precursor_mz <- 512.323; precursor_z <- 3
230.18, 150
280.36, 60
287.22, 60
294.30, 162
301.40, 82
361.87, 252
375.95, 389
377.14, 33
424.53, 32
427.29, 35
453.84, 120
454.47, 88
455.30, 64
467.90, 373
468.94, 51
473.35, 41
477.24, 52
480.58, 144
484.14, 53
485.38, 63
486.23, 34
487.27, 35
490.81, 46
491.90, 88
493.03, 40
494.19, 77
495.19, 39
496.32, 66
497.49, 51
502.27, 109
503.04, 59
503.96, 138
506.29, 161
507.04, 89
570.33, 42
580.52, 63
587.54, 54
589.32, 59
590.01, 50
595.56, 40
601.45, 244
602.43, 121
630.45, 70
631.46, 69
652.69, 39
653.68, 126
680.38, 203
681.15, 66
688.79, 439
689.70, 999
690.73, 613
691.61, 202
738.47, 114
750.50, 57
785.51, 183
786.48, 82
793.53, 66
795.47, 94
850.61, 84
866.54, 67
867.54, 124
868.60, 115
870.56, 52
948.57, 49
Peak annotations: 601.45 [y3], 301.40 [y3++], 785.51 [y5], 948.57 [y6], 587.54 [b1], 294.30 [b1++], 750.50 [b2], 375.95 [b2++], 467.90 [b4++], 580.52 [b6++], 602.43 [y3 13C], 786.48 [y5 13C]
Top candidate: [TMT6plex]-K[TMT6plex]YPSPQK[TMT6plex] (99%)
Organism: Homo sapiens | Precursor neutral mass: 1533.947 Da | Residues whose order the peaks leave open: P3-S4, P5-Q6

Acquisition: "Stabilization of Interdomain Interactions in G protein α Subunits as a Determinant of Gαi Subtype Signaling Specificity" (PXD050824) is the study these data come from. The sample was obtained from Homo sapiens. Protease used: trypsin. Data were collected with CID fragmentation on Orbitrap Fusion. The fragment scans are low resolution (about ±0.5 m/z).